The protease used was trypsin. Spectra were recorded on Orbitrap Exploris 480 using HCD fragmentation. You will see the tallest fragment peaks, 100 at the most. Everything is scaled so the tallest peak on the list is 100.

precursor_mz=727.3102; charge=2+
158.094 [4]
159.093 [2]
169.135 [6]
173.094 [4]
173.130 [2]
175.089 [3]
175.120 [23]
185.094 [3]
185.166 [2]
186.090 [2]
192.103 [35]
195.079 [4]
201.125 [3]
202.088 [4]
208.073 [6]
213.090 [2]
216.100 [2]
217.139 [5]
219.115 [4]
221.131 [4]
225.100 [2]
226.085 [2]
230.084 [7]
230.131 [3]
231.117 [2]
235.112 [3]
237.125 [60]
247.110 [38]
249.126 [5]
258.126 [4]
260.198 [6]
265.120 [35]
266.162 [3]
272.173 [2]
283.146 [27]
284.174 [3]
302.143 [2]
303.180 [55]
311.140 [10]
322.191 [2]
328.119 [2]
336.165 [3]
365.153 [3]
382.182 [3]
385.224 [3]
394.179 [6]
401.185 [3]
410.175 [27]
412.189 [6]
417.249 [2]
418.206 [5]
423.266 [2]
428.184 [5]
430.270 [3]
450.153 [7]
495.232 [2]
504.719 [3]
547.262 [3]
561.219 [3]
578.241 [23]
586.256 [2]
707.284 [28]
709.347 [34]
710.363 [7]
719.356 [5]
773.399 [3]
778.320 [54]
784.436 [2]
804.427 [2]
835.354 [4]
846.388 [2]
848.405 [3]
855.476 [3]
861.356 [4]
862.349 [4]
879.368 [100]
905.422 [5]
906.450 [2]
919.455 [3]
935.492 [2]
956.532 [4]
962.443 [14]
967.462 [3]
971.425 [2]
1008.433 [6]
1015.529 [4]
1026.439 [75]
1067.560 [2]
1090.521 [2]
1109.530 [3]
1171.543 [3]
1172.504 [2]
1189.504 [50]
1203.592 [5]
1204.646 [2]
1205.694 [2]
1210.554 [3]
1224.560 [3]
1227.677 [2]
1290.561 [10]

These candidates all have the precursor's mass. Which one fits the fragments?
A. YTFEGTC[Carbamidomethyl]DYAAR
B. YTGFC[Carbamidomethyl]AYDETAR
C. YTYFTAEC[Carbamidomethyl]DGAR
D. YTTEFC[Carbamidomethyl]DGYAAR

Chosen: C (YTYFTAEC[Carbamidomethyl]DGAR). Matched b and y ions per candidate: 5 for A, 4 for B, 12 for C and 4 for D.

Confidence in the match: secure, 99%
Identified fragments: 158.094 -> y1-NH3, 173.094 -> int(TA), 175.120 -> y1, 221.131 -> int(FT-CO), 237.125 -> a2, 247.110 -> b2-H2O, 249.126 -> int(FT), 265.120 -> b2, 283.146 -> int(YF-CO), 303.180 -> y3, 311.140 -> int(YF), 394.179 -> int(TYF-H2O), 401.185 -> y4-NH3, 410.175 -> b3-H2O, 412.189 -> int(TYF), 418.206 -> y4, 428.184 -> b3, 504.719 -> y9-H2O 2+, 561.219 -> y5-NH3, 578.241 -> y5, 707.284 -> y6, 778.320 -> y7, 861.356 -> y8-H2O, 862.349 -> y8-NH3, 879.368 -> y8, 1008.433 -> y9-H2O, 1026.439 -> y9, 1189.504 -> y10, 1290.561 -> y11